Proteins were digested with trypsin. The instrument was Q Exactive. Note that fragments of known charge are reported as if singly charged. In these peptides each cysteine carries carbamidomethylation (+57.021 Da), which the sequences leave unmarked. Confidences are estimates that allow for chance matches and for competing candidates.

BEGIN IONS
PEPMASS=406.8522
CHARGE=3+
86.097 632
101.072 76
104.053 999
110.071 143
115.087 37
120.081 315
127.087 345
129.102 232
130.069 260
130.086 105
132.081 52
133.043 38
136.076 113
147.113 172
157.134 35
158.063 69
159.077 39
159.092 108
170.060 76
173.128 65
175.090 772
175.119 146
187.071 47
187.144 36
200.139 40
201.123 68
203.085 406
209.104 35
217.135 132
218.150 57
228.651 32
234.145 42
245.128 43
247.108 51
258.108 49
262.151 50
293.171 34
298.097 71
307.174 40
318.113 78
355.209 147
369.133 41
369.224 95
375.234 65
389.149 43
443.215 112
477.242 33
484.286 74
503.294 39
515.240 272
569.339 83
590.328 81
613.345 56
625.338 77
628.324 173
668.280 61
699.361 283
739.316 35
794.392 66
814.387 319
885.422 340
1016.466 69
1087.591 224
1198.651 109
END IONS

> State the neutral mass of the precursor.
1217.535 Da, calculated as (m/z − 1.00728) × 3.

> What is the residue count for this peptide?
It has 11 residues.

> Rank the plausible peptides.
MAMADALCHAK (0.99)

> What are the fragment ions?
| m/z | ion |
|---|---|
| 86.097 | L/I immonium |
| 104.053 | M immonium |
| 110.071 | H immonium |
| 129.102 | y1-H2O |
| 130.086 | y1-NH3 |
| 133.043 | C(cam) immonium |
| 147.113 | y1 |
| 159.077 | int AD-CO |
| 175.090 | a2 |
| 187.071 | int AD |
| 200.139 | y2-H2O |
| 201.123 | y2-NH3 |
| 203.085 | b2 |
| 209.104 | int HA |
| 218.150 | y2 |
| 258.108 | int ADA |
| 298.097 | int CH |
| 318.113 | int MAD |
| 355.209 | y3 |
| 369.133 | int CHA |
| 389.149 | int AMAD |
| 443.215 | y8++ |
| 515.240 | y4 |
| 628.324 | y5 |
| 699.361 | y6 |
| 814.387 | y7 |
| 885.422 | y8 |
| 1016.466 | y9 |

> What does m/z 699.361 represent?
The peak at m/z 699.361 is y6: the last 6 residues (ALCHAK), charge 1+.

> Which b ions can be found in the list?
b2.

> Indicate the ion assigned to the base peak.
You are looking at M immonium at m/z 104.053, which corresponds to the immonium ion of methionine.